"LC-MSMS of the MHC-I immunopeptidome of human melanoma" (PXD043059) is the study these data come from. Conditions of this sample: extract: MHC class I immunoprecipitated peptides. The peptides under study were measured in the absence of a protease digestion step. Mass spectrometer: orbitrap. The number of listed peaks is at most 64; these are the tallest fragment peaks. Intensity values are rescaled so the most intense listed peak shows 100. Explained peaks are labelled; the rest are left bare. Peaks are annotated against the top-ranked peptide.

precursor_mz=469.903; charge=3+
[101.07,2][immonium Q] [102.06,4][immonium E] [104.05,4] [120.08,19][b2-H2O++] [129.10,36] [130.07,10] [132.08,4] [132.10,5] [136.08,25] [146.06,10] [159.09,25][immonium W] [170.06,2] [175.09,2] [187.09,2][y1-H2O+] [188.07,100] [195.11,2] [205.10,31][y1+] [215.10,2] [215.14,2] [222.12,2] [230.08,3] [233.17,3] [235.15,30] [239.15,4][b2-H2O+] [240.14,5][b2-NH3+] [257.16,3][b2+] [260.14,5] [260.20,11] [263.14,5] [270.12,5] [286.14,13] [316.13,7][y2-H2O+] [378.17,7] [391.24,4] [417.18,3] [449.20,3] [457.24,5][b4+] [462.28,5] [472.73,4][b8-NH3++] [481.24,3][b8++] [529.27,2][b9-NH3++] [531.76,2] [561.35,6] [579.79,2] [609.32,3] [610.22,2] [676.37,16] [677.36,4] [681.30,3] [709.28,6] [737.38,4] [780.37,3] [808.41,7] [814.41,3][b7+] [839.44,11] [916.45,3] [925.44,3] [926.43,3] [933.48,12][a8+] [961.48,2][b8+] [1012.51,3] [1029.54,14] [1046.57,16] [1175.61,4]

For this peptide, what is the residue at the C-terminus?
It is tryptophan (W).

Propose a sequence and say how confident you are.
1. KQAEKDNFLEW | confident